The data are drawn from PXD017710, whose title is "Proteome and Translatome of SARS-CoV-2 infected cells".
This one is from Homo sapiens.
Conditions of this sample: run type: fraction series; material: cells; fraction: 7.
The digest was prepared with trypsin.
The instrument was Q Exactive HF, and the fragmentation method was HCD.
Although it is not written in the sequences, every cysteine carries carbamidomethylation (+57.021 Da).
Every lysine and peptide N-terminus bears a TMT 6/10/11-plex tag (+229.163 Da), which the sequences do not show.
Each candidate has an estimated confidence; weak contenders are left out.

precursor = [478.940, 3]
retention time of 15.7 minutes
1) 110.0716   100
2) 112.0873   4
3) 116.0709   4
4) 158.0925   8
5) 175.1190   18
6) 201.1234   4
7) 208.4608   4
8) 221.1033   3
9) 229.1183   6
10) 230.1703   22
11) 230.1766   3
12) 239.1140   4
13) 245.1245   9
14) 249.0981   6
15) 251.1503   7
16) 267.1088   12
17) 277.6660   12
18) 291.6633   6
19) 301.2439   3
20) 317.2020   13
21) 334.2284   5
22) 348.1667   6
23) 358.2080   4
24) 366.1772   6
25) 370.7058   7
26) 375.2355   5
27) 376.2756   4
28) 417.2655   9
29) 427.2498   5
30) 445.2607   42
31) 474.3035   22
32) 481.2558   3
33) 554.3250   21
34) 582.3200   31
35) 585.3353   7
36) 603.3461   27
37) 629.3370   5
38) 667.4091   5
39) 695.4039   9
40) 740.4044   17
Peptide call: SQHLHEVLSR
Reliability: 0.99
Molecular formula: C59[13C]4H104N19[15N]O18 | Theoretical neutral mass: 1433.7942 Da | Matched intensity: 91% | Backbone bonds with an ion: 8 of 9 | Source protein: DNA-directed RNA polymerase I subunit RPA1 (POLR1A, O95602) | Species: Homo sapiens | Observed mass: 1433.798 Da
Assignments:
- 110.0716: immonium H
- 112.0873: immonium R-NH3
- 158.0925: y1-NH3
- 175.1190: y1
- 201.1234: LS internal
- 229.1183: EV internal
- 230.1703: cleaved tag
- 239.1140: HE-CO internal
- 245.1245: y2-NH3
- 249.0981: HE-H2O internal
- 251.1503: HL internal
- 267.1088: HE internal
- 291.6633: b3++
- 317.2020: b1
- 348.1667: HEV-H2O internal
- 358.2080: y3-NH3
- 366.1772: HEV internal
- 370.7058: y6++
- 375.2355: y3
- 417.2655: a2
- 427.2498: y7++
- 445.2607: b2
- 474.3035: y4
- 481.2558: b6++
- 554.3250: a3
- 582.3200: b3
- 585.3353: y5-H2O
- 603.3461: y5
- 667.4091: a4
- 695.4039: b4
- 740.4044: y6